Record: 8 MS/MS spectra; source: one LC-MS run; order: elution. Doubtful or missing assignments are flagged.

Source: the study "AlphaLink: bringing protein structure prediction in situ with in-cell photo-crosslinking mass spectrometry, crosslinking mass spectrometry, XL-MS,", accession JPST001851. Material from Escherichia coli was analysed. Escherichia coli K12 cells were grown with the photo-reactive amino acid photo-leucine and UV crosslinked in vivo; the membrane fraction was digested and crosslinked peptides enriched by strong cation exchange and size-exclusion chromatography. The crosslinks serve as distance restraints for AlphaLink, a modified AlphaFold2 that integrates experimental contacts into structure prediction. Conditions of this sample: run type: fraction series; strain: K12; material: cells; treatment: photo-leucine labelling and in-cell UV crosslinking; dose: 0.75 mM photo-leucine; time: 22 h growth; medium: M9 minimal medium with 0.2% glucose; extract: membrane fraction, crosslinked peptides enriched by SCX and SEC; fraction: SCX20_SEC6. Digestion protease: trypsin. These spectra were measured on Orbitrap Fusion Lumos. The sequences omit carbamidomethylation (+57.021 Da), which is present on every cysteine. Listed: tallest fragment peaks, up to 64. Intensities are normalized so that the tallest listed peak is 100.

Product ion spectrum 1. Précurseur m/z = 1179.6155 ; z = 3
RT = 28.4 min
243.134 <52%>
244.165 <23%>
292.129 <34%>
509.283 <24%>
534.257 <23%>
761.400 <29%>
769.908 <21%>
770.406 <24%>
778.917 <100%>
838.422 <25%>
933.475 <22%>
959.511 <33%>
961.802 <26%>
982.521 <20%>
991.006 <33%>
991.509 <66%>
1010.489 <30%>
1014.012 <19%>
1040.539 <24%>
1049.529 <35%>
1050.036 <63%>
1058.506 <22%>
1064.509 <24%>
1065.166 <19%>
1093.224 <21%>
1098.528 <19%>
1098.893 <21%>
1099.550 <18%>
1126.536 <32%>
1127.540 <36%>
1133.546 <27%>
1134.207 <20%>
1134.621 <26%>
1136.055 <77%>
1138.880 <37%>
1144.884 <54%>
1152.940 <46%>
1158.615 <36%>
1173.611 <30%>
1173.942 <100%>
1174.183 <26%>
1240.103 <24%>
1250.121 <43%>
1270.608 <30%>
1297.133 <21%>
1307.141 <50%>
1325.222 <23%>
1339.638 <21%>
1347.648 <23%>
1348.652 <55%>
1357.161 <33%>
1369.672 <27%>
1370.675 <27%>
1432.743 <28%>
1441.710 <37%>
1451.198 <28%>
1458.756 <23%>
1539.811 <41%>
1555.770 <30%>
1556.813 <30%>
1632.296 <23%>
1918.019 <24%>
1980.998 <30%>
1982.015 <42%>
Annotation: 244.165 y2 +PK; 509.283 y4 +HQ; 1098.528 y9; 1270.608 y11 +TA; 1369.672 y12 +V; 1555.770 y14 +SV; 1980.998 y18; 991.006 y18²⁺; 1040.539 y19²⁺ +V; 1556.813 b15; 778.917 b15²⁺; 933.475 y17-H2O²⁺; 1539.811 b15-NH3; 769.908 b15-H2O²⁺; 770.406 b15-NH3²⁺; 982.521 b19-H2O²⁺; 1173.611 precursor-H2O³⁺; 1173.942 precursor-NH3³⁺; 991.509 y18²⁺ M+1; 1370.675 y12 M+1; 1982.015 y18 M+1
Peptide call: QSATGTKTDTPIQKVPQSISVVTAEEM[Oxidation]ALHQPK, strong
Calculated mass: 3535.8192 Da
Explained intensity: 36%
From protein: Ferrichrome outer membrane transporter/phage receptor (fhuA, P06971)
Residues: 65-97
Organism: Escherichia coli

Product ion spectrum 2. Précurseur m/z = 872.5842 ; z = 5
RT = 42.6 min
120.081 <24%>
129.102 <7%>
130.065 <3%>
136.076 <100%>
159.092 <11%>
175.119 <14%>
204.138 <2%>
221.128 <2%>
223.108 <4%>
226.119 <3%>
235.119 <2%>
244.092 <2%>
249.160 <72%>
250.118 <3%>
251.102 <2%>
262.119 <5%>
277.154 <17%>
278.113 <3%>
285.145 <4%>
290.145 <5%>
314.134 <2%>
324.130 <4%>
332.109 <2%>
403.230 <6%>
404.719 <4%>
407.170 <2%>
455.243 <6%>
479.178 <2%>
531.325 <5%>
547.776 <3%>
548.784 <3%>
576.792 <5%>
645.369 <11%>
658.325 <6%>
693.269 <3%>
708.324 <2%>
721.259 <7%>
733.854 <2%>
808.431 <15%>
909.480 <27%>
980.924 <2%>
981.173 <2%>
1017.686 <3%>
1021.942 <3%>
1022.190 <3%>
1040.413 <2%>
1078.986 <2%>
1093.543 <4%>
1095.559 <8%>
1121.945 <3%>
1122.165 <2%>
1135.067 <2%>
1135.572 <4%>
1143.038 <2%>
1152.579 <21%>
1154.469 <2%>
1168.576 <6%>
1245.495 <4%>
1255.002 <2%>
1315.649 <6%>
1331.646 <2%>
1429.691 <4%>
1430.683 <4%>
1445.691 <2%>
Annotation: 175.119 y1 +R; 290.145 y2 +D; 403.230 y3 +L; 531.325 y4 +K; 645.369 y5 +N; 808.431 y6 +Y; 404.719 y6²⁺; 909.480 y7 +T; 455.243 y7²⁺; 1095.559 y8 +W; 1152.579 y9 +G; 576.792 y9²⁺; 1315.649 y10 +Y; 658.325 y10²⁺; 1429.691 y11 +N; 277.154 b2 +YL; 249.160 a2; 223.108 internal YS-CO; 235.119 internal HP; 244.092 internal DQ; 250.118 internal NY-CO; 251.102 internal YS; 262.119 internal FN; 278.113 internal NY; 324.130 internal GEH; 332.109 internal TDD; 407.170 internal YGW; 479.178 internal TDDF; 120.081 imm F; 136.076 imm Y; 159.092 imm W; 1430.683 y11 M+1
Peptide call: YLYSM[Oxidation]GEHPSTSDQDNSFKTDDFTFNYGWTYNKLDR, strong
Calculated mass: 4357.8811 Da
Explained intensity: 81%
From protein: Outer membrane protein assembly factor BamA (bamA, P0A942)
Residues: 548-583
Organism: Escherichia coli

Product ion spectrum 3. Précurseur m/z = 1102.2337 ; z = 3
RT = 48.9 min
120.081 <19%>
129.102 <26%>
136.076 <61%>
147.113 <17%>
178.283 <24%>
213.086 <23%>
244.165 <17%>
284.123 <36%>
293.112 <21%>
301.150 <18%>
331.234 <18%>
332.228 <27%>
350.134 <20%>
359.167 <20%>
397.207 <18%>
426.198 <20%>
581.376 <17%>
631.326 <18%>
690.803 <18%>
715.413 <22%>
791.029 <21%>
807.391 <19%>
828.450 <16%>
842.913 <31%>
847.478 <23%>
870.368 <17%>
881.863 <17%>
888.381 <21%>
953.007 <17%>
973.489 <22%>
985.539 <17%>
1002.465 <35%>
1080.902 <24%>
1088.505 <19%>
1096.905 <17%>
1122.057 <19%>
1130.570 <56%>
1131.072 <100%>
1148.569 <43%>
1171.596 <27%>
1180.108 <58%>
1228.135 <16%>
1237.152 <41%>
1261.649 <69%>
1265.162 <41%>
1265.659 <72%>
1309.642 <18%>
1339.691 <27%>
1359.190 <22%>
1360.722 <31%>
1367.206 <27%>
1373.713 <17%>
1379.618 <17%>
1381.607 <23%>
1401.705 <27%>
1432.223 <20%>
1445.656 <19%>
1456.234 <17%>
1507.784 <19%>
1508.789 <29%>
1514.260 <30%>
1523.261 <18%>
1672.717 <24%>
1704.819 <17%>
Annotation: 147.113 y1 +K; 331.234 y3 +AI; 581.376 y5 +HI; 847.478 y7 +HE; 1148.569 y10 +DAD; 1261.649 y11 +I; 631.326 y11²⁺; 1360.722 y12 +V; 1507.784 y13 +F; 1401.705 b14; 807.391 b16²⁺ +PD; 842.913 b17²⁺ +A; 1523.261 b29²⁺; 129.102 y1-H2O; 1130.570 y10-H2O; 1131.072 y21-NH3²⁺; 426.198 b4-H2O; 1514.260 b29-H2O²⁺; 1373.713 a14; 1080.902 precursor-CH4SO³⁺; 284.123 internal PDA; 397.207 internal LPDA; 120.081 imm F; 1508.789 y13 M+1
Peptide call: LENSLGGIKDM[Oxidation]GGLPDALFVIDADHEHIAIK, strong
Calculated mass: 3303.6809 Da
Explained intensity: 42%
From protein: Small ribosomal subunit protein uS2 (rpsB, P0A7V2)
Residues: 144-174
Organism: Escherichia coli

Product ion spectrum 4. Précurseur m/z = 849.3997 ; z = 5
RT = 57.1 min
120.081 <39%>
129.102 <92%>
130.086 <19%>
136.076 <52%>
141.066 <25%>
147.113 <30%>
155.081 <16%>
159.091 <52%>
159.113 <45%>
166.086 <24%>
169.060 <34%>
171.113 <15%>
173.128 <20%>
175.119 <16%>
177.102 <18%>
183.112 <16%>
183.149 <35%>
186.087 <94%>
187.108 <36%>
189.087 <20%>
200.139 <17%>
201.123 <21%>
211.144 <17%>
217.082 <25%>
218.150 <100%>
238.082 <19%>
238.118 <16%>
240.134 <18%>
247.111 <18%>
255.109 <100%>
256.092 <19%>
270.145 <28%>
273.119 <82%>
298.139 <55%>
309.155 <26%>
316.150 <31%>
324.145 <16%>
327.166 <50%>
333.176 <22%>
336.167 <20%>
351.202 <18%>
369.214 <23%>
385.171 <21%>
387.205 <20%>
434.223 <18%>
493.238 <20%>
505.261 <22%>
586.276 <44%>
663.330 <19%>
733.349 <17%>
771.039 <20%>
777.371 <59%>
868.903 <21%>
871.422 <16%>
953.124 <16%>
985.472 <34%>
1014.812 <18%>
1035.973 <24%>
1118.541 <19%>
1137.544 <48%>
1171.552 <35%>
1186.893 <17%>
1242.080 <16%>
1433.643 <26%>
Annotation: 147.113 y1 +K; 218.150 y2 +A; 333.176 y3 +D; 434.223 y4 +T; 505.261 y5 +A; 663.330 y7 +GT; 777.371 y8 +N; 985.472 y10 +HA; 493.238 y10²⁺; 1171.552 y11 +W; 586.276 y11²⁺; 1433.643 y13 +FD; 868.903 y16²⁺ +FGV; 733.349 y20³⁺; 771.039 y21³⁺ +L; 1242.080 y23²⁺ +GD; 186.087 b2 +AN; 273.119 b3 +S; 129.102 y1-H2O; 130.086 y1-NH3; 200.139 y2-H2O; 201.123 y2-NH3; 316.150 y3-NH3; 169.060 b2-NH3; 255.109 b3-H2O; 256.092 b3-NH3; 155.081 internal GP; 159.113 internal SV-CO; 183.149 internal PL-CO; 187.108 internal SV; 189.087 internal DT-CO; 211.144 internal PL; 217.082 internal DT; 247.111 internal VM[Oxidation]; 324.145 internal WH; 369.214 internal GPLT; 120.081 imm F; 159.091 imm W
Peptide call: ANSVDTVM[Oxidation]GPLTWDEKGDLKGFEFGVFDWHANGTATDAK, strong
Calculated mass: 4241.9640 Da
Explained intensity: 68%

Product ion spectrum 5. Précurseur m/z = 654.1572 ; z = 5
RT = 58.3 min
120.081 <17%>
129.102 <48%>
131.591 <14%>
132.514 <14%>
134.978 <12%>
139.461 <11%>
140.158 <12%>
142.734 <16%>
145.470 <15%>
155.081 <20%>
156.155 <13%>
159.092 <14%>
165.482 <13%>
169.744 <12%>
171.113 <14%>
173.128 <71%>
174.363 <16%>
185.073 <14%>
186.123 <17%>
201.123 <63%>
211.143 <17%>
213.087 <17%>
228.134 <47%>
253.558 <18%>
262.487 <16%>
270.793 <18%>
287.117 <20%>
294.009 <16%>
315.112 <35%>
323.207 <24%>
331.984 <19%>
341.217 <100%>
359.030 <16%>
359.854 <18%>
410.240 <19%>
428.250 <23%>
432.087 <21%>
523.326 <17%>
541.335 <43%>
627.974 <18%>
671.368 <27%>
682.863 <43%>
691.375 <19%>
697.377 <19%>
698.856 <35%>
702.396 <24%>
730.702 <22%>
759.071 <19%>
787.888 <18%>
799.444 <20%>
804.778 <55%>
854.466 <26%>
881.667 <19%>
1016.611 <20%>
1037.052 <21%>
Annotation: 341.217 y3 +PPK; 171.113 y3²⁺; 1016.611 y9; 804.778 y22³⁺; 201.123 b2 +TV; 428.250 b4 +IN; 541.335 b5 +I; 129.102 y1-H2O; 323.207 y3-H2O; 410.240 b4-H2O; 523.326 b5-H2O; 173.128 a2; 315.112 internal PGC; 120.081 imm F
Peptide call: TVINIPGCPPNPHNFLATVAHIITYGKPPK, weak

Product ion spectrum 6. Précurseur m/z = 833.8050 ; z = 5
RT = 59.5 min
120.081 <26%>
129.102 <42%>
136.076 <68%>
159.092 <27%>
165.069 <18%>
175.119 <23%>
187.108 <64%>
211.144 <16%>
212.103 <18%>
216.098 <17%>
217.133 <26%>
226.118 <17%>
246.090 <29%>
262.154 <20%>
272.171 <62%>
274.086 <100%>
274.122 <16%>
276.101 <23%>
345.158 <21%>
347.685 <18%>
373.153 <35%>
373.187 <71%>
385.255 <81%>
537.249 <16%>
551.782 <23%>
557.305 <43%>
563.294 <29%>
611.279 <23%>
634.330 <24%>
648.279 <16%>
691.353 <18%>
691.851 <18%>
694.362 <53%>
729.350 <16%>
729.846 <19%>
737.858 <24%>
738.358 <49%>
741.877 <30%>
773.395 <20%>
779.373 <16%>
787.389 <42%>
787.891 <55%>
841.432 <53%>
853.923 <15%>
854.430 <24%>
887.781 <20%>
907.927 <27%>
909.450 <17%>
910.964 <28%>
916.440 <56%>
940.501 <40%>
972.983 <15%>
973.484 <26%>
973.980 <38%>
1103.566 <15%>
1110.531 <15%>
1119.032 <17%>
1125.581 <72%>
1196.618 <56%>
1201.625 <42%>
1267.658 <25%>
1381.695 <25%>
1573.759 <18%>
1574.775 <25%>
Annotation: 175.119 y1 +R; 272.171 y2 +P; 385.255 y3 +I; 557.305 y5 +GD; 694.362 y6 +H; 347.685 y6²⁺; 841.432 y7 +F; 940.501 y8 +V; 1125.581 y10 +GQ; 563.294 y10²⁺; 1196.618 y11 +A; 1267.658 y12 +A; 634.330 y12²⁺; 1381.695 y13 +N; 691.353 y13²⁺; 741.877 y14²⁺ +T; 916.440 y17²⁺ +GEY; 972.983 y18²⁺ +I; 1110.531 y20²⁺ +M[Oxidation]Q; 274.122 b2 +CL; 373.187 b3 +V; 907.927 y17-NH3²⁺; 211.144 internal IP; 216.098 internal TN; 276.101 internal QM[Oxidation]; 648.279 internal PFQM[Oxidation]Q; 120.081 imm F; 136.076 imm Y; 159.092 imm W; 691.851 y13²⁺ M+1; 973.484 y18²⁺ M+1; 973.980 y18²⁺ M+2
Peptide call: CLVPFGLHHIWNVPFQM[Oxidation]QIGEYTNAAGQVFHGDIPR, strong
Calculated mass: 4164.0251 Da
Explained intensity: 55%
From protein: PTS system glucose-specific EIICB component (ptsG, P69788)
Residues: 204-239
Organism: Escherichia coli

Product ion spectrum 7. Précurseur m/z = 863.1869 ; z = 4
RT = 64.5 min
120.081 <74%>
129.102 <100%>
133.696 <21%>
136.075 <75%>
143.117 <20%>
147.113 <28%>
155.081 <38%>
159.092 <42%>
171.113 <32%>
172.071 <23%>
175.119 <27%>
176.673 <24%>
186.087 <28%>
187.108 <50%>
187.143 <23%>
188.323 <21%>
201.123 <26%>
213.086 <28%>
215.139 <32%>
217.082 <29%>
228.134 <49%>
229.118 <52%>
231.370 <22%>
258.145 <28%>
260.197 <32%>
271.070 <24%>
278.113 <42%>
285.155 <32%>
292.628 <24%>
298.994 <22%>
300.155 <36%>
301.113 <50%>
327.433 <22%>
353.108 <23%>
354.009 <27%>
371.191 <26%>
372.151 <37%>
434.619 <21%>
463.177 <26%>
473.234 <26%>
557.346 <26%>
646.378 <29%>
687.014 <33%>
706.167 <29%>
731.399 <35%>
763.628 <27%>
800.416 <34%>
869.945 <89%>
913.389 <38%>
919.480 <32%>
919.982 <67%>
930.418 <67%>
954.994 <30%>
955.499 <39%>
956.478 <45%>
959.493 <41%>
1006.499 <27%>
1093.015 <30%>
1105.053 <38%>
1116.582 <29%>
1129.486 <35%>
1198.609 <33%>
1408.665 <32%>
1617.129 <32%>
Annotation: 147.113 y1 +K; 260.197 y2 +L; 646.378 y6; 869.945 y16²⁺; 919.480 y17²⁺ +V; 954.994 y18²⁺ +A; 1105.053 y21²⁺ +DAN; 187.108 b2 +SV; 258.145 b3 +A; 930.418 b9; 129.102 y1-H2O; 913.389 b9-NH3; 285.155 internal VAN; 301.113 internal DAN; 372.151 internal DANA; 136.075 imm Y; 919.982 y17²⁺ M+1; 955.499 y18²⁺ M+1
Peptide call: SVANSQDIDLVVDANAVAYNSSDVKDITADVLK, strong
Calculated mass: 3448.7209 Da
Explained intensity: 38%
From protein: Chaperone protein Skp (skp, P0AEU9)
Residues: 126-158
Organism: Escherichia coli

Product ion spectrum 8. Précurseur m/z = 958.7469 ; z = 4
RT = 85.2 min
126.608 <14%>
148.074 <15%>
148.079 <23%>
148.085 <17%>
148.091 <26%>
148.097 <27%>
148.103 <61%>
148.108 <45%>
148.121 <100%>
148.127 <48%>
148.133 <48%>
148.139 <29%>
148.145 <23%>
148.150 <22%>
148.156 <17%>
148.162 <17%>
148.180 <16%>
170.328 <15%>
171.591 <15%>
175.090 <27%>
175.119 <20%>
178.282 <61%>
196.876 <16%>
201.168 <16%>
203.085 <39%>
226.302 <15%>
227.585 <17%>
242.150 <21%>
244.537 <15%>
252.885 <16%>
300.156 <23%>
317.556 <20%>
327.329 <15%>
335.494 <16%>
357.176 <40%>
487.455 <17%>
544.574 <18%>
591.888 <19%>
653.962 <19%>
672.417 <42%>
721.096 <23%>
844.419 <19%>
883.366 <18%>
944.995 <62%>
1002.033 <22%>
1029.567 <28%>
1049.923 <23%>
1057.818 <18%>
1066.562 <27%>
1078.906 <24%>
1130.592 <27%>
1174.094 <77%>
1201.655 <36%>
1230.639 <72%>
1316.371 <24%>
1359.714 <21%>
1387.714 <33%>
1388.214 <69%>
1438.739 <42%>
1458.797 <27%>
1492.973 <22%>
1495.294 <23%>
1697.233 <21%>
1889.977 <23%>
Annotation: 175.119 y1 +R; 672.417 y6; 1029.567 y9 +LED; 1201.655 y11 +AT; 1458.797 y13 +EK; 944.995 y17²⁺; 1130.592 y20²⁺ +EEI; 1174.094 y21²⁺ +S; 1230.639 y22²⁺ +I; 1387.714 y26²⁺; 203.085 b2 +AM; 844.419 b8; 175.090 a2; 300.156 internal DIA; 357.176 internal LQD; 1388.214 y26²⁺ M+1
Peptide call: AMLQDIATLTGGTVISEEIGMELEKATLEDLGQAKR, strong
Calculated mass: 3830.9646 Da
Explained intensity: 35%
From protein: Chaperonin GroEL (groEL, P0A6F7)
Residues: 287-322
Organism: Escherichia coli